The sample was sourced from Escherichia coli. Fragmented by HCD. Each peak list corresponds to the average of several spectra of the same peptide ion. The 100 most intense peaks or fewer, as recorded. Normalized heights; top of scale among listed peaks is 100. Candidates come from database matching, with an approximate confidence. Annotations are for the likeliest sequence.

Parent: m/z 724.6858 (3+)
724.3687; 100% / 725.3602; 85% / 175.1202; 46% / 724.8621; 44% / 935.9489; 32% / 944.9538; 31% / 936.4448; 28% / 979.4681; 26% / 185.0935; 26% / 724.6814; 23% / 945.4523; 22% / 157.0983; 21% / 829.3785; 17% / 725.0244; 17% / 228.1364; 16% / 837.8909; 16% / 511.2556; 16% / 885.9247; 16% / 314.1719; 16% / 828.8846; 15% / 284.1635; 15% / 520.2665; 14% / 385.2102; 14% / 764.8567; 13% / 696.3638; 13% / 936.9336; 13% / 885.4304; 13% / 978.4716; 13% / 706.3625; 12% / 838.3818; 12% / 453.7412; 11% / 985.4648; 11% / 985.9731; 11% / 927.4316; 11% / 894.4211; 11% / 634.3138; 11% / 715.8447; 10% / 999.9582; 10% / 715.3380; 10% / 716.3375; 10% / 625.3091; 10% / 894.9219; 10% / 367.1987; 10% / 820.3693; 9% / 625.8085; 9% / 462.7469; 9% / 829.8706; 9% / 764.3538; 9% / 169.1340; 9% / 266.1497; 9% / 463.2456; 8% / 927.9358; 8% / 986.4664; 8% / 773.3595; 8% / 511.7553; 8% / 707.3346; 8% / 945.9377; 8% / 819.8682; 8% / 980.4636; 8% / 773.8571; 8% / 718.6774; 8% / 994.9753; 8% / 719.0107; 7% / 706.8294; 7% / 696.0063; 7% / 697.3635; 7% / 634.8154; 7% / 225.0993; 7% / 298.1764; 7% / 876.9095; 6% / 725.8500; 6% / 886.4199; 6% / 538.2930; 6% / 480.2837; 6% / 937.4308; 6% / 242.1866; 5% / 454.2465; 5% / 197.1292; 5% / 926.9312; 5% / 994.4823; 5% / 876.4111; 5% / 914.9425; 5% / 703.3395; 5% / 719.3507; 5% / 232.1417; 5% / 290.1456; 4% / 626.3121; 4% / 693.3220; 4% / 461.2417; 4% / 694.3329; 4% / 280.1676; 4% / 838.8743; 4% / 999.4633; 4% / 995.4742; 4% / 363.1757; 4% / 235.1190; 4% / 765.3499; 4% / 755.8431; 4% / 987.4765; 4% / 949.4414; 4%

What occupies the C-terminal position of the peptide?
R = arginine.

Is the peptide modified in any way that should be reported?
No, nothing to report.

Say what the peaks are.
175.1202 (y1 +R); 290.1456 (y2 +D); 462.7469 (y8 2+); 520.2665 (y9 2+ +D); 634.3138 (y11 2+ +LD); 773.3595 (y13 2+ +YD); 837.8909 (y14 2+ +E); 894.4211 (y15 2+ +L); 944.9538 (y16 2+ +T); 994.4823 (y17 2+ +V); 185.0935 (b2 +SP); 284.1635 (b3 +V); 385.2102 (b4 +T); 999.4633 (b18 2+); 453.7412 (y8-H2O 2+); 511.2556 (y9-H2O 2+); 625.3091 (y11-H2O 2+); 764.3538 (y13-H2O 2+); 764.8567 (y13-NH3 2+); 828.8846 (y14-H2O 2+); 829.3785 (y14-NH3 2+); 885.4304 (y15-H2O 2+); 885.9247 (y15-NH3 2+); 935.9489 (y16-H2O 2+); 985.4648 (y17-H2O 2+); 266.1497 (b3-H2O); 367.1987 (b4-H2O); 480.2837 (b5-H2O); 157.0983 (a2); 718.6774 (prec-H2O 3+); 724.6814 (prec 3+); 169.1340 (int PV-CO); 197.1292 (int PV); 280.1676 (int PVT-H2O); 298.1764 (int PVT); 454.2465 (y8-H2O 2+ isotope); 463.2456 (y8 2+ isotope); 511.7553 (y9-H2O 2+ isotope); 625.8085 (y11-H2O 2+ isotope); 626.3121 (y11-H2O 2+ 2nd isotope); 634.8154 (y11 2+ isotope); 719.0107 (prec-H2O 3+ isotope); 719.3507 (prec-H2O 3+ 2nd isotope); 725.0244 (prec 3+ isotope); 765.3499 (y13-NH3 2+ isotope); 773.8571 (y13 2+ isotope); 829.8706 (y14-NH3 2+ isotope); 838.3818 (y14 2+ isotope); 838.8743 (y14 2+ 2nd isotope); 886.4199 (y15-NH3 2+ isotope); 894.9219 (y15 2+ isotope); 936.4448 (y16-H2O 2+ isotope); 936.9336 (y16-H2O 2+ 2nd isotope); 937.4308 (y16-H2O 2+ 3rd isotope); 945.4523 (y16 2+ isotope); 985.9731 (y17-H2O 2+ isotope); 986.4664 (y17-H2O 2+ 2nd isotope); 994.9753 (y17 2+ isotope); 995.4742 (y17 2+ 2nd isotope)

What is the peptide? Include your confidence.
SPVTLEYDLDDAGRGHRDR
Confidence in the match: 99%

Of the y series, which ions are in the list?
y1, y2, y8, y9, y11, y13, y14, y15, y16 and y17.

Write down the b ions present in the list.
b2, b3, b4 and b18.

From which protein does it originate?
L-seryl-tRNA(Sec) selenium transferase (selA, P0A821), residues 114 to 132.